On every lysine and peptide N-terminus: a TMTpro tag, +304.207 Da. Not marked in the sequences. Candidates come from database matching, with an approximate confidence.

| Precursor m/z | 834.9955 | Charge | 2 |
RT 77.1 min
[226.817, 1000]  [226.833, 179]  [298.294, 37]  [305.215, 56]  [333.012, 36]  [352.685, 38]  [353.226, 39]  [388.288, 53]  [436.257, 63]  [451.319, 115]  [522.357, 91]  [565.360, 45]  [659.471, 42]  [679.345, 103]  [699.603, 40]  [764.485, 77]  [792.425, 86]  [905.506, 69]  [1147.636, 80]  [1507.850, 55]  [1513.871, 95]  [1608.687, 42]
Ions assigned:
451.319	y1
522.357	y2
764.485	y4
436.257	b1
679.345	b3
792.425	b4
905.506	b5
1147.636	b7
305.215	tag ion
Suggested sequence: MNEIILEAK - 99%
Mods: only the fixed ones; Molecular formula: C62[13C]14H131N13[15N]4O21S; Calculated monoisotopic mass: 1667.9777 Da; Bonds covered: 6 of 8; Protein: Oligopeptide ABC transporter, ATP-binding protein (appF, Q6ML32); Protein positions: 3-11; Precursor neutral mass: 1667.976 Da

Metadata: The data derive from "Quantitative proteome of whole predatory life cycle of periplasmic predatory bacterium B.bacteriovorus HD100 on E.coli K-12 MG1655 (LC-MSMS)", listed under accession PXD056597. The origin of the sample is Bdellovibrio bacteriovorus HD100. Conditions of this sample: strain: HD100 and K-12 MG1655; material: cell pellet; genotype: wild type; medium: Ca/HEPES buffer. Proteolysis was carried out with trypsin. Instrument of acquisition: Orbitrap Fusion Lumos.